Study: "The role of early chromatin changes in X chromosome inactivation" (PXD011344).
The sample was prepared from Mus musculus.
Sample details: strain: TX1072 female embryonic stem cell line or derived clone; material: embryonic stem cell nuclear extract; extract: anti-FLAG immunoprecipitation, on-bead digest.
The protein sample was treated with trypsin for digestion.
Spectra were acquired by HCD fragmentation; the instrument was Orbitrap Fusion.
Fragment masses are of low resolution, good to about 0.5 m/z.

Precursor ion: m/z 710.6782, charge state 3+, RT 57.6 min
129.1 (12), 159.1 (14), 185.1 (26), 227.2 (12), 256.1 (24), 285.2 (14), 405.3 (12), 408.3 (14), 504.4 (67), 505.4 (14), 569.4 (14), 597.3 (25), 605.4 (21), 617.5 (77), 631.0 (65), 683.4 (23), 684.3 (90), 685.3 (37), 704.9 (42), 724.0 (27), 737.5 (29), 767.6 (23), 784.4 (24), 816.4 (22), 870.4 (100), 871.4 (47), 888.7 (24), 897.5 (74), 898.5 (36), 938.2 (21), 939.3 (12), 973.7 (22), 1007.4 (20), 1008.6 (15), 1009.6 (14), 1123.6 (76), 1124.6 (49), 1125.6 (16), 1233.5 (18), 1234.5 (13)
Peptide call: [Acetyl]-AAAVGRDTLPEHWSYGVCR
Estimated confidence: 99%
Competing matches: none in contention
Modifications: acetylation on the N-terminus | Formula: C93H140N28O28S | Mass error: +0.7 ppm | Share of listed intensity explained: 85% | Bonds covered: 11 of 18 | Protein match: Pleckstrin homology domain-containing family A member 7 (Plekha7, Q3UIL6) | Residues: 2-20 | Organism: Mus musculus | Measured neutral mass: 2129.013 Da
What each peak is: [(159.1, "W immonium"), (185.1, "b2"), (256.1, "b3"), (285.2, "b6^2"), (504.4, "y8^2"), (597.3, "y5"), (617.5, "y10^2"), (631.0, "b12^2"), (683.4, "b7"), (684.3, "y6"), (685.3, "y6 13C"), (704.9, "p-18^3"), (724.0, "b13^2"), (767.6, "b14^2"), (784.4, "b8"), (870.4, "y7"), (871.4, "y7 13C"), (888.7, "y15^2"), (897.5, "b9"), (898.5, "b9 13C"), (938.2, "y16^2"), (973.7, "y17^2"), (1007.4, "y8"), (1008.6, "y8 13C"), (1123.6, "b11"), (1124.6, "b11 13C"), (1233.5, "y10"), (1234.5, "y10 13C")]